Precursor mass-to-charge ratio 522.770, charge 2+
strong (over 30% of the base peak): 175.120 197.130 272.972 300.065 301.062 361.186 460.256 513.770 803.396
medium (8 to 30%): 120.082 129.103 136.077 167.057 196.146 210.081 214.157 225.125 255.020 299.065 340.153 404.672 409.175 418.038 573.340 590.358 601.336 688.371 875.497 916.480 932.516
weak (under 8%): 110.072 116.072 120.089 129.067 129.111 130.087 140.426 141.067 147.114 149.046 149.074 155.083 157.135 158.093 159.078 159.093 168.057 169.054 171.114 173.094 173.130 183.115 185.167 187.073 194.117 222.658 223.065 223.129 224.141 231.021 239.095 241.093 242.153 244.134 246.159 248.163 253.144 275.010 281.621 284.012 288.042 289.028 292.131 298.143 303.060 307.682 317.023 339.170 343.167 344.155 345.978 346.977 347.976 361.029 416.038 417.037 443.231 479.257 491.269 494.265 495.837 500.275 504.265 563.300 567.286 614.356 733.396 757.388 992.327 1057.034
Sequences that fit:
  QLDN(deam)IVGER: 90%
Calculated monoisotopic mass: 1043.5247 Da
Cleavages seen: 7 of 8
Source protein: Keratin, type II cytoskeletal 6B (KRT6B, P04259)
Position in protein: 224-232
Protein's organism: Homo sapiens
Precursor neutral mass: 1043.525 Da
Fragment assignments: 158.093 y1-NH3, 159.078 int GE-CO, 175.120 y1, 187.073 int GE, 214.157 a2, 224.141 b2-H2O, 225.125 b2-NH3, 242.153 b2, 339.170 b3-H2O, 340.153 b3-NH3, 361.186 y3, 443.231 y4-NH3, 460.256 y4, 513.770 p-H2O++, 567.286 b5-H2O, 573.340 y5, 688.371 y6, 803.396 y7, 916.480 y8

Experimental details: Sample source (organism): Homo sapiens. Proteolysis was carried out with trypsin. The peptide ions were fragmented by HCD.